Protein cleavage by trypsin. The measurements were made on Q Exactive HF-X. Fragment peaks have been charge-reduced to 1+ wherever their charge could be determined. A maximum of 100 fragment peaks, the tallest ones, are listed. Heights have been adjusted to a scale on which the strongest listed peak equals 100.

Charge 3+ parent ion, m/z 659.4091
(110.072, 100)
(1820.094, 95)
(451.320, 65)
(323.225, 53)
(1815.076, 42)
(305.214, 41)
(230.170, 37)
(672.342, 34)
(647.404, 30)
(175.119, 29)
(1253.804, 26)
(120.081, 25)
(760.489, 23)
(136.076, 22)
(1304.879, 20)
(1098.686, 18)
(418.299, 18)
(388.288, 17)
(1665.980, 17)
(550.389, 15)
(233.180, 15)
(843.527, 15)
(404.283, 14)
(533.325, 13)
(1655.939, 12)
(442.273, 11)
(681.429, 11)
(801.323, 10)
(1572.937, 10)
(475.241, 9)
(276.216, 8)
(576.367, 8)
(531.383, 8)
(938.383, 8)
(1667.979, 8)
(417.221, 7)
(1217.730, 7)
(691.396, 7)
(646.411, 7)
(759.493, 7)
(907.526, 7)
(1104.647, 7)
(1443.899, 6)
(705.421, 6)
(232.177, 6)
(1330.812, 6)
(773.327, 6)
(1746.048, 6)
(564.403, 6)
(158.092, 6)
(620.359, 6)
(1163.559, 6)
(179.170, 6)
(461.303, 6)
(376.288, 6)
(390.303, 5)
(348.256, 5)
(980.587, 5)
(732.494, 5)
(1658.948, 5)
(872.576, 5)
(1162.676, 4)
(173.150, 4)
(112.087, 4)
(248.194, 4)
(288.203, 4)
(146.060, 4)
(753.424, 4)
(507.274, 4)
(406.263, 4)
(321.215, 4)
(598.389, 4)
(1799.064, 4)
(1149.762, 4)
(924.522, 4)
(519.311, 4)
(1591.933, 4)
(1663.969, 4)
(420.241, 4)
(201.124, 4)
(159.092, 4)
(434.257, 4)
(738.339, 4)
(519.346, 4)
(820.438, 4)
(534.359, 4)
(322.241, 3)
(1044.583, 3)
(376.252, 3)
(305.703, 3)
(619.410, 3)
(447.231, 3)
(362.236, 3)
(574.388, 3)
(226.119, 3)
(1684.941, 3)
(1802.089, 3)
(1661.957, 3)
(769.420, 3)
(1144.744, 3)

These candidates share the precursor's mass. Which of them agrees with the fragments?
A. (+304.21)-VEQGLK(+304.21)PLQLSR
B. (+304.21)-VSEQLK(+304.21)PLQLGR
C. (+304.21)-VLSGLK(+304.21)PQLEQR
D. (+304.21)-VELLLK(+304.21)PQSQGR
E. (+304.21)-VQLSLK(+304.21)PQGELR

It's D: (+304.21)-VELLLK(+304.21)PQSQGR.

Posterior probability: 0.99
Fragment assignments: 175.119 = y1, 447.231 = y4, 672.342 = y6, 1104.647 = y7, 1217.730 = y8, 1330.812 = y9, 1443.899 = y10, 1572.937 = y11, 404.283 = b1, 533.325 = b2, 646.411 = b3, 759.493 = b4, 872.576 = b5, 1304.879 = b6, 1802.089 = b11, 158.092 = y1-NH3, 376.288 = a1, 112.087 = Imm-R-NH3, 305.214 = tag ion